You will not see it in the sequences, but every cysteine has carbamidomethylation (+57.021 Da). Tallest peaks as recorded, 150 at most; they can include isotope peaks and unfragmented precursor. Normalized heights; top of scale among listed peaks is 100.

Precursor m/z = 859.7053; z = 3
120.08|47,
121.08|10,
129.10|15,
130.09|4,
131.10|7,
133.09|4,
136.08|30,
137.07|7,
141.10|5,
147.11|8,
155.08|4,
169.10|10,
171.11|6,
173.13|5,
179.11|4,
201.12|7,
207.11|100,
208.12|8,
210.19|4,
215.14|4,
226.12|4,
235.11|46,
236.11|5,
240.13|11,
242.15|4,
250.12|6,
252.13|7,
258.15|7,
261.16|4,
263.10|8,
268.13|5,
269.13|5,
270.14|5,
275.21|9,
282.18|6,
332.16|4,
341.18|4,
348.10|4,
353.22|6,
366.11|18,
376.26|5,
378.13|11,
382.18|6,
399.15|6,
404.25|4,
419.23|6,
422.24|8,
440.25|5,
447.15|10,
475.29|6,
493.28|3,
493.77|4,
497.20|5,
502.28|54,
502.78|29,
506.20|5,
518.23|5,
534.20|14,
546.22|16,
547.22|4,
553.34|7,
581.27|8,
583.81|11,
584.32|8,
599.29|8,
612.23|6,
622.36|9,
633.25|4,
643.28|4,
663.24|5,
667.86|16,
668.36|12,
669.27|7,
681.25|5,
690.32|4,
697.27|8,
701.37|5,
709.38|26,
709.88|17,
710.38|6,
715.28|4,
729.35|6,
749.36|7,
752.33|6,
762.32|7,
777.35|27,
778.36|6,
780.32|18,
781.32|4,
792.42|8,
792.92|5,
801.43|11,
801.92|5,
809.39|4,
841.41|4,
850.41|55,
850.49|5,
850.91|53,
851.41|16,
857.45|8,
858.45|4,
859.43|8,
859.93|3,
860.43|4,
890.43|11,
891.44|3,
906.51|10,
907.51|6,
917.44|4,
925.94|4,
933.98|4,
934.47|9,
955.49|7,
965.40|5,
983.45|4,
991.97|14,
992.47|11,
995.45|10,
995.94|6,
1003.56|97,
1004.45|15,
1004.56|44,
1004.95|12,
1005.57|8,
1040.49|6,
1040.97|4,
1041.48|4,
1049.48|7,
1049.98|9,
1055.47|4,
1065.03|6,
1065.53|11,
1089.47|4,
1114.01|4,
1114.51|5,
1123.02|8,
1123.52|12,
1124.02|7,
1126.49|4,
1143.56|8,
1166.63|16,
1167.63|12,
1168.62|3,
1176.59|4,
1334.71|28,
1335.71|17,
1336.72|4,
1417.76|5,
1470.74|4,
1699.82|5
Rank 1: SFFDDS[Phospho]VPST[Phospho]PAYPGNLFAEKK (98%)
Modified residues: phosphorylation on S6 and phosphorylation on T10 | Calculated mass: 2576.0914 Da | Precursor mass error: +1.1 ppm | Bond coverage: 14 of 21 | Measured neutral mass: 2576.094 Da
Assigned peaks: 147.11 [y1+], 275.21 [y2+], 404.25 [y3+], 475.29 [y4+], 622.36 [y5+], 906.51 [y8+], 1003.56 [y9+], 502.28 [y9++], 1166.63 [y10+], 583.81 [y10++], 1334.71 [y12+], 667.86 [y12++], 1699.82 [y15+], 850.41 [y15++], 235.11 [b2+], 382.18 [b3+], 497.20 [b4+], 612.23 [b5+], 129.10 [y1-H2O+], 130.09 [y1-NH3+], 493.28 [y9-H2O++], 493.77 [y9-NH3++], 1417.76 [y13-H3PO4+], 709.38 [y13-H3PO4++], 749.36 [y13-H2O++], 801.43 [y15-H3PO4++], 841.41 [y15-H2O++], 991.97 [y18-H3PO4++], 1049.48 [y19-H3PO4++], 1089.47 [y19-H2O++], 1123.02 [y20-H3PO4++], 681.25 [b6-H3PO4+], 780.32 [b7-H3PO4+], 207.11 [a2+], 141.10 [int PA-CO], 155.08 [int PG], 169.10 [int PA], 240.13 [int EK-H2O], 258.15 [int EK], 261.16 [int LF], 263.10 [int FD], 269.13 [int PGN], 332.16 [int PAY], 348.10 [int PST[Phospho]-H2O], 366.11 [int PST[Phospho]], 378.13 [int FDD], 534.20 [int PST[Phospho]PA], 697.27 [int PST[Phospho]PAY], 120.08 [immonium F], 136.08 [immonium Y], 208.12 [a2+ isotope], 236.11 [b2+ isotope], 502.78 [y9++ isotope], 584.32 [y10++ isotope], 668.36 [y12++ isotope], 709.88 [y13-H3PO4++ isotope], 710.38 [y13-H3PO4++ 2nd isotope], 781.32 [b7-H3PO4+ isotope], 801.92 [y15-H3PO4++ isotope], 850.91 [y15++ isotope], 851.41 [y15++ 2nd isotope], 907.51 [y8+ isotope], 992.47 [y18-H3PO4++ isotope], 1004.56 [y9+ isotope], 1005.57 [y9+ 2nd isotope], 1049.98 [y19-H3PO4++ isotope], 1123.52 [y20-H3PO4++ isotope], 1124.02 [y20-H3PO4++ 2nd isotope], 1167.63 [y10+ isotope], 1168.62 [y10+ 2nd isotope], 1335.71 [y12+ isotope], 1336.72 [y12+ 2nd isotope]

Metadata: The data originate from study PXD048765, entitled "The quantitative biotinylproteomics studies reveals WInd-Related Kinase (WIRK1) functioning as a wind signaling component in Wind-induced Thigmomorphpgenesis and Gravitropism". Sampled organism(s): Arabidopsis thaliana. Acquisition instrument: Orbitrap Fusion Lumos.